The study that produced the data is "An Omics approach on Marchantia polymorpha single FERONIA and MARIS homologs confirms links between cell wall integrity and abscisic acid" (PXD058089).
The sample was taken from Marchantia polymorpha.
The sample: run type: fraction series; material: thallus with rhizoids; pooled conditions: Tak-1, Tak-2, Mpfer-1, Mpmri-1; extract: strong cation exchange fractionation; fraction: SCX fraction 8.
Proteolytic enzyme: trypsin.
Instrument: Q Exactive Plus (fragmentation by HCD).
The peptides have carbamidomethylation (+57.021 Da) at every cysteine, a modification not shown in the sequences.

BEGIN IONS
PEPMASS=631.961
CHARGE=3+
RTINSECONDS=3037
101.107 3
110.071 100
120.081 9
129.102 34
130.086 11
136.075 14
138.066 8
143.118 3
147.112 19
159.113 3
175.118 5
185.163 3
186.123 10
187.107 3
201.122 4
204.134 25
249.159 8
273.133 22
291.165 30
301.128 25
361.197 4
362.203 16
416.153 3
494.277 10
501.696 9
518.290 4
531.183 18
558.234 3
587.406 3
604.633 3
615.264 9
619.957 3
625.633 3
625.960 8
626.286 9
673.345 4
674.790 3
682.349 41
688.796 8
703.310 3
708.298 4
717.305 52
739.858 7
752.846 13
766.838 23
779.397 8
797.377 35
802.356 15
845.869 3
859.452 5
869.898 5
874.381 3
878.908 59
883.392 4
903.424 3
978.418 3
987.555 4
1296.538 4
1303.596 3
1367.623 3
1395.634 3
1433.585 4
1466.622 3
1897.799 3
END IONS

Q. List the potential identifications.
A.
* HYDDERGEIGGFGVASGK [99%]

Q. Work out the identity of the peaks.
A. imm H at 110.071, y17 2+ at 878.908, b13 2+ at 717.305, y14 2+ at 682.349, y16 2+ at 797.377, y1-H2O at 129.102, y3 at 291.165, b2 at 301.128, y2 at 204.134, b14 2+ at 766.838, a2 at 273.133, y1 at 147.112, b4 at 531.183, y4 at 362.203, b15 2+ at 802.356, imm Y at 136.075, y1-NH3 at 130.086, y2-H2O at 186.123, b8 2+ at 501.696, p-NH3 3+ at 626.286, imm F at 120.081, b11 2+ at 615.264, y9 at 779.397, p-H2O 3+ at 625.960, b12 2+ at 688.796, y15 2+ at 739.858, y17-H2O 2+ at 869.898, y6 at 518.290, b13-H2O 2+ at 708.298, y14-H2O 2+ at 673.345, b13 at 1433.585, b3 at 416.153, b16 2+ at 845.869, b9 2+ at 558.234, y2-NH3 at 187.107, b17 2+ at 874.381, imm K at 101.107

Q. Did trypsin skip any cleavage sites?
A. Cleavage did not occur after R6; the total is 1.

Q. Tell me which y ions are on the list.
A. y1, y2, y3, y4, y6, y9, y14, y15, y16 and y17.